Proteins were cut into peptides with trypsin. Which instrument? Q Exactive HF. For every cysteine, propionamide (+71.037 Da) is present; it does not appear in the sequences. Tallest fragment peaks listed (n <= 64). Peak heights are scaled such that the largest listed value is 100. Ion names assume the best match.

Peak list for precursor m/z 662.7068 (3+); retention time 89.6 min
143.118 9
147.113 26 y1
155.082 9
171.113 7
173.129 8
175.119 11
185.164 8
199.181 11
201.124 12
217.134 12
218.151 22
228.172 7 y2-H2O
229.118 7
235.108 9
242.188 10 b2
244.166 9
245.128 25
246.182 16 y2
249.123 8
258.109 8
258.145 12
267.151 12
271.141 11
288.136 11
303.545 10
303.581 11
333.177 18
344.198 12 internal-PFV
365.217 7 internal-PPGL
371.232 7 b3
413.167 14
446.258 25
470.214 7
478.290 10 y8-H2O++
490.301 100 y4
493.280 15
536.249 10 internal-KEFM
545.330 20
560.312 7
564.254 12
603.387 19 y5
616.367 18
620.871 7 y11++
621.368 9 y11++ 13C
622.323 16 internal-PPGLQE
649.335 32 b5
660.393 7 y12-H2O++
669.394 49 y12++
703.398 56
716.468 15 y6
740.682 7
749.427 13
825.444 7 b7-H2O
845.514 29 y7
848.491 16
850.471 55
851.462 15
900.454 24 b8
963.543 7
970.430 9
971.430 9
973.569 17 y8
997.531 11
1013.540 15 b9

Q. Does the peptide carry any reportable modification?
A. No, there is none to report.

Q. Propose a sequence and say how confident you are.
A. LKEFMPPGLQELIPFVK
Estimated confidence: firm
Another precursor seems to contribute: VGNPAEDFGTFFSAVIDAK (3+), giving 218.151 = y2, 271.141 = b3, 333.177 = y3, 446.258 = y4, 545.330 = y5, 616.367 = y6, 703.398 = y7, 850.471 = y8, 997.531 = y9